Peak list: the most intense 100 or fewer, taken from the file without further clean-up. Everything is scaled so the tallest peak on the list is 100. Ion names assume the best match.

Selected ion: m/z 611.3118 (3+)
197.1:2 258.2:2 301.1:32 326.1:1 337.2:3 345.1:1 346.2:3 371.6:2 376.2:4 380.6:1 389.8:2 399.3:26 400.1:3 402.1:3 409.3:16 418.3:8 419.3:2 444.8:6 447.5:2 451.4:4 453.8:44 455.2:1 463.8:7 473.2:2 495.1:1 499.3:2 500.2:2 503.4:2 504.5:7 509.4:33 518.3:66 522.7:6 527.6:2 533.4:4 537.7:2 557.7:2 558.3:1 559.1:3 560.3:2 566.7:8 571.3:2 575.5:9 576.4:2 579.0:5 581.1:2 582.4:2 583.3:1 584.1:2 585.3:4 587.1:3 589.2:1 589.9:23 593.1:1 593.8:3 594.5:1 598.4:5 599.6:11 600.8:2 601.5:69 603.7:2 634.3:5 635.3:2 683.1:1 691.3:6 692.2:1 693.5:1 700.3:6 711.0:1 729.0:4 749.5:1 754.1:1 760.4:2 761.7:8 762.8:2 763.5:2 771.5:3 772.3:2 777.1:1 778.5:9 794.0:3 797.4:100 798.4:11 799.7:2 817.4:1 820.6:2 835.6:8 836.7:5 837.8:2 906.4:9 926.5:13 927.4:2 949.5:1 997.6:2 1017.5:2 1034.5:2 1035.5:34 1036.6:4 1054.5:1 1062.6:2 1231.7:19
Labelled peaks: 376.2 y3, 504.5 y5, 601.5 y6, 301.1 y6 2+, 700.3 y7, 797.4 y8, 399.3 y8 2+, 926.5 y9, 463.8 y9 2+, 499.3 y10 2+, 599.6 y13 2+, 533.4 b4, 634.3 b5, 691.3 b6, 778.5 b7, 835.6 b8, 906.4 b9, 453.8 b9 2+, 1035.5 b10, 518.3 b10 2+, 1231.7 b12, 729.0 b15 2+, 760.4 b7-H2O, 1017.5 b10-H2O, 509.4 b10-H2O 2+, 635.3 b5 iso1, 692.2 b6 iso1, 798.4 y8 iso1, 836.7 b8 iso1, 927.4 y9 iso1
Match: [TMTpro]-GGGGTGSGAEPVPGASNR - 99%
Modified residues: a TMTpro tag on the N-terminus
Monoisotopic mass: 1830.9145 Da
Protein match: Protein unc-119 homolog A (Unc119, Q9Z2R6)
Position in protein: 6-23
Organism: Mus musculus

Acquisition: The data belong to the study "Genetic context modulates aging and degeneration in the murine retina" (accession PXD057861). Material from Mus musculus was analysed. Protein digestion was performed with trypsin. The instrument in this experiment was Orbitrap Eclipse; ions were fragmented by CID. MS2 resolution: low (0.5 m/z tolerance).